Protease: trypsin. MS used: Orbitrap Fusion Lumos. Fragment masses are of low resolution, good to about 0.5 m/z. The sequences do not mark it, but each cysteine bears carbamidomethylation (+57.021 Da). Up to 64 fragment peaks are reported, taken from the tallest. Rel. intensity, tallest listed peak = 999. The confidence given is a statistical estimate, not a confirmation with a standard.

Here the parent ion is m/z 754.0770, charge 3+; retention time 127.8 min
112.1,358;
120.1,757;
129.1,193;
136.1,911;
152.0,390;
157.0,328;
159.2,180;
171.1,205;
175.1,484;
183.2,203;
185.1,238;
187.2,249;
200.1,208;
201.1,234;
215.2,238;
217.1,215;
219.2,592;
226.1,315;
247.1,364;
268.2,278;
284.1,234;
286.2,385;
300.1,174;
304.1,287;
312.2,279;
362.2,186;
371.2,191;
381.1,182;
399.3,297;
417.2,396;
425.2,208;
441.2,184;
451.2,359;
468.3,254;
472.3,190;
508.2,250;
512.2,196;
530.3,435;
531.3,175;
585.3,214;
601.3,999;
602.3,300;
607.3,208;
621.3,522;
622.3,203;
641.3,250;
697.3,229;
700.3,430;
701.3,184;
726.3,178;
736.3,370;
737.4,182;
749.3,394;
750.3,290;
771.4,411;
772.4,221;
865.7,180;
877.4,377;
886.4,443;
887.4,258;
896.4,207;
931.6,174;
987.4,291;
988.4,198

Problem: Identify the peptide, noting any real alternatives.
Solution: AITLWPQLEAFLQQGIFER
Confidence: confident

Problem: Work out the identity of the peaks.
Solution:
m/z 120.1: Imm-F
m/z 157.0: y1-H2O or a2
m/z 159.2: Imm-W
m/z 175.1: y1
m/z 185.1: b2
m/z 226.1: y3²⁺
m/z 268.2: b3-H2O
m/z 286.2: b3
m/z 304.1: y2
m/z 371.2: a4
m/z 381.1: b4-H2O
m/z 399.3: b4
m/z 451.2: y3
m/z 585.3: b5
m/z 621.3: y5
m/z 622.3: y5+i
m/z 726.3: y12²⁺
m/z 749.3: y6
m/z 877.4: y7
m/z 931.6: y15²⁺

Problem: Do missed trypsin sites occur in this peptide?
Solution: No, none.

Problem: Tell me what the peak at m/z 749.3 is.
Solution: The signal at m/z 749.3 is annotated y6: the last 6 residues (QGIFER), charge 1+.